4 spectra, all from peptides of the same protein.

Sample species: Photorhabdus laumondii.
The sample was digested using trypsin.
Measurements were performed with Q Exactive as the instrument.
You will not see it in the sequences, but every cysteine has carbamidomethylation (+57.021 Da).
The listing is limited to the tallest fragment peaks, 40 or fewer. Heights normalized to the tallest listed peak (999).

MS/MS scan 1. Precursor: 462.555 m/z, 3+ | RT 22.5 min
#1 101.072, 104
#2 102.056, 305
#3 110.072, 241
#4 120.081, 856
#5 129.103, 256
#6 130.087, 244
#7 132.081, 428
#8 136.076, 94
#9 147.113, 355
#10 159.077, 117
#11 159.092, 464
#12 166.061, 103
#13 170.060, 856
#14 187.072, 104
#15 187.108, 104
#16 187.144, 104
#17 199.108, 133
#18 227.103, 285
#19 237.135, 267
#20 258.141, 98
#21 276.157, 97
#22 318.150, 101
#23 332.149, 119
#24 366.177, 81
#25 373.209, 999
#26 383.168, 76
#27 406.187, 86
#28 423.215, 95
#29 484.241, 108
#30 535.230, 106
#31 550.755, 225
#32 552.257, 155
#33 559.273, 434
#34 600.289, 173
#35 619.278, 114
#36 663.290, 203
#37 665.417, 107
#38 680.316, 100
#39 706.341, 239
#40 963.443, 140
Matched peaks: 147.113 [y1 +K] | 276.157 [y2 +E] | 373.209 [y3 +P] | 187.108 [y3^2] | 559.273 [y5 +GE] | 706.341 [y6 +F] | 963.443 [y8 +EQ] | 550.755 [y9^2 +H] | 600.289 [y10^2 +V] | 423.215 [b3 +WVH] | 552.257 [b4 +E] | 680.316 [b5 +Q] | 129.103 [y1-H2O] | 130.087 [y1-NH3] | 258.141 [y2-H2O] | 484.241 [y4-H2O] | 663.290 [b5-NH3] | 332.149 [b5-NH3^2] | 159.077 [int(GE-CO)] | 187.072 [int(GE)] | 199.108 [int(EP-CO)] | 227.103 [int(EP)] | 237.135 [int(VH)] | 366.177 [int(VHE)] | 101.072 [Q immonium] | 102.056 [E immonium] | 110.072 [H immonium] | 120.081 [F immonium] | 159.092 [W immonium]
Likeliest peptide: WVHEQFGEPEK
Probability correct: 99%

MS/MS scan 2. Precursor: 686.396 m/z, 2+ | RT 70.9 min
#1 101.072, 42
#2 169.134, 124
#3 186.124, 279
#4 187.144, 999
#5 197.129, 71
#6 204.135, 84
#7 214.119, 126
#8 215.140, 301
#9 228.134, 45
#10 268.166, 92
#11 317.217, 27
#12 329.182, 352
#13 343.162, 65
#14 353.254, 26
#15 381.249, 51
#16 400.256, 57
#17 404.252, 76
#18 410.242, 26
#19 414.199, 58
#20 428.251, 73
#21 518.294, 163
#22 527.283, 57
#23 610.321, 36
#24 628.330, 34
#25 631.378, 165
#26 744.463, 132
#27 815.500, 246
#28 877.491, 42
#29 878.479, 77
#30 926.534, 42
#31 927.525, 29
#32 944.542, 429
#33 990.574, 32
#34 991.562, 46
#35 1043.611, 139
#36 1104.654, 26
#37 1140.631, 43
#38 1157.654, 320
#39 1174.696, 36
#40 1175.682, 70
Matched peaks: 204.135 [y2 +GK] | 317.217 [y3 +L] | 404.252 [y4 +S] | 518.294 [y5 +N] | 631.378 [y6 +I] | 744.463 [y7 +L] | 815.500 [y8 +A] | 944.542 [y9 +E] | 1043.611 [y10 +V] | 1157.654 [y11 +N] | 215.140 [b2 +TI] | 329.182 [b3 +N] | 428.251 [b4 +V] | 628.330 [b6 +EA] | 186.124 [y2-H2O] | 926.534 [y9-H2O] | 927.525 [y9-NH3] | 1140.631 [y11-NH3] | 197.129 [b2-H2O] | 410.242 [b4-H2O] | 610.321 [b6-H2O] | 187.144 [a2] | 400.256 [a4] | 214.119 [int(NV)] | 228.134 [int(IN)] | 343.162 [int(NVE)] | 414.199 [int(NVEA)]
Likeliest peptide: TINVEALINSLGK
Probability correct: 99%

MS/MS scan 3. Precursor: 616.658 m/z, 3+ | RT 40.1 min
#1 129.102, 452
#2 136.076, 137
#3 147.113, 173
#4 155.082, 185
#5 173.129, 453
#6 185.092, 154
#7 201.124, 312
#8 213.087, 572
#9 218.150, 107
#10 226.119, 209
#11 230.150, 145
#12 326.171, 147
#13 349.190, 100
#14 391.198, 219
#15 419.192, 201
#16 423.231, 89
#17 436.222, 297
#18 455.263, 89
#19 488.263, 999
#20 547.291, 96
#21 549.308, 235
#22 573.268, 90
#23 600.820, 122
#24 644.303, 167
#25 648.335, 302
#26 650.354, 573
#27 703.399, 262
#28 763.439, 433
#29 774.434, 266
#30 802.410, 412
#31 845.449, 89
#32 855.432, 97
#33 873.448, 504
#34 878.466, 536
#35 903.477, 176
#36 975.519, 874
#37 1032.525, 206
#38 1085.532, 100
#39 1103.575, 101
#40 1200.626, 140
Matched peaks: 147.113 [y1 +K] | 218.150 [y2 +A] | 349.190 [y3 +M] | 436.222 [y4 +S] | 549.308 [y5 +L] | 650.354 [y6 +T] | 763.439 [y7 +I] | 878.466 [y8 +D] | 975.519 [y9 +P] | 488.263 [y9^2] | 1103.575 [y11 +GA] | 1200.626 [y12 +P] | 600.820 [y12^2] | 230.150 [b2 +TK] | 648.335 [b6] | 802.410 [b8 +PG] | 873.448 [b9 +A] | 1085.532 [b11 +PD] | 129.102 [y1-H2O] | 201.124 [y2-NH3] | 419.192 [y4-NH3] | 855.432 [b9-H2O] | 845.449 [a9] | 155.082 [int(PG)] | 185.092 [int(PD-CO)] | 213.087 [int(PD)] | 226.119 [int(PGA)] | 326.171 [int(PDI)] | 573.268 [int(PTGYPG)] | 136.076 [Y immonium]
Likeliest peptide: TKPTGYPGAPDITLSMAK
Probability correct: 99%

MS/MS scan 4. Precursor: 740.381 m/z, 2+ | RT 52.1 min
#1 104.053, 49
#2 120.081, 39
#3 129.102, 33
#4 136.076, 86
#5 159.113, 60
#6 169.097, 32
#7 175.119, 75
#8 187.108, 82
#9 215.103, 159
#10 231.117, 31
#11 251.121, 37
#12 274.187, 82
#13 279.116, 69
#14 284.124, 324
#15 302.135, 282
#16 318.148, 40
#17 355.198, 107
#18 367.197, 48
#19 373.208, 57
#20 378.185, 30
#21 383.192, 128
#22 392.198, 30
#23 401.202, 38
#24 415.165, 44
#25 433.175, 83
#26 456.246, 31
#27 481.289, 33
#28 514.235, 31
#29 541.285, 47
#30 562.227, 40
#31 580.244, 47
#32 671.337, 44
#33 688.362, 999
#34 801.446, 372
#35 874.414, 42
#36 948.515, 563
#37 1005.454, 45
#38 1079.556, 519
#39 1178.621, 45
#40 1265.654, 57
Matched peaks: 175.119 [y1 +R] | 274.187 [y2 +V] | 688.362 [y6] | 801.446 [y7 +L] | 948.515 [y8 +F] | 1079.556 [y9 +M] | 1178.621 [y10 +V] | 1265.654 [y11 +S] | 215.103 [b2 +VD] | 302.135 [b3 +S] | 401.202 [b4 +V] | 671.337 [y6-NH3] | 284.124 [b3-H2O] | 383.192 [b4-H2O] | 514.235 [b5-H2O] | 187.108 [a2] | 373.208 [a4] | 231.117 [int(VM)] | 251.121 [int(MF-CO)] | 279.116 [int(MF)] | 318.148 [int(SVM)] | 378.185 [int(VMF)] | 392.198 [int(MFL)] | 433.175 [int(DSVM)] | 104.053 [M immonium] | 120.081 [F immonium]
Likeliest peptide: VDSVMFLPTSEVR
Probability correct: 99%

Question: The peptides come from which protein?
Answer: Pyocin immunity protein (GPY51_13235, A0A6L9JPS9).

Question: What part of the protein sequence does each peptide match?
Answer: TINVEALINSLGK (2-14), TKPTGYPGAPDITLSMAK (29-46), WVHEQFGEPEK (93-103), VDSVMFLPTSEVR (142-154).

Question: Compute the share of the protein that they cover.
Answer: 55 of its 155 residues (35%).